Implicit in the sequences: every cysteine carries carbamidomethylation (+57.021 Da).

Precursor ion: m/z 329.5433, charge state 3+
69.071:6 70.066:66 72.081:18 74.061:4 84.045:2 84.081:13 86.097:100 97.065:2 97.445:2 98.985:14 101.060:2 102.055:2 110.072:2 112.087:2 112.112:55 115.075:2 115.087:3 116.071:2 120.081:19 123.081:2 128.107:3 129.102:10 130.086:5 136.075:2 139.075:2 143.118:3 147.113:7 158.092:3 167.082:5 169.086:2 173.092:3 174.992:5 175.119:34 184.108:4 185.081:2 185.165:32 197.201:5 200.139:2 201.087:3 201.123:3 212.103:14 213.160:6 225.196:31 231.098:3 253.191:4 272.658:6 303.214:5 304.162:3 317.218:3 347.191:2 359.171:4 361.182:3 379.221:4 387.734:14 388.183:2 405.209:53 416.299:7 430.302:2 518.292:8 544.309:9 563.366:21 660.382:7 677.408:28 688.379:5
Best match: IVPNFIKR
Conf.: 0.99
PTMs: none; Mass error: +0.8 ppm; Backbone bonds with an ion: 6 of 7; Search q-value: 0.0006; Protein: LanC-like protein 2 (Lancl2, Q9JJK2); Location: 69-76; Precursor neutral mass: 985.608 Da
Peak annotations: 175.12: y(1) | 303.21: y(2) | 416.30: y(3) | 563.37: y(4) | 677.41: y(5) | 387.73: y(6)^2 | 213.16: b(2) | 158.09: y(1)-17 | 200.14: y(3)-17^2 | 660.38: y(5)-17 | 379.22: y(6)-17^2 | 185.17: a(2) | 184.11: internal-PN-28 | 212.10: internal-PN | 359.17: internal-PNF | 70.07: P immonium | 72.08: V immonium | 84.08: K-17 immonium | 86.10: L/I immonium | 112.09: R-17 immonium | 120.08: F immonium

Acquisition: Organism of origin: Mus musculus. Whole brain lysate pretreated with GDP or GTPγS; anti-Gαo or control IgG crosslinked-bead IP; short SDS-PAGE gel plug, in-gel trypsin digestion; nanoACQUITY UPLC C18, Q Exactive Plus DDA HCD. Experimental condition: material: whole brain lysate immunoprecipitate; treatment: anti-Gαo IP, GDP; dose: 100 µM nucleotide; extract: gel plug in-gel tryptic digest. The proteins were cleaved with trypsin. For these measurements the instrument was Q Exactive Plus and fragmentation was done by HCD.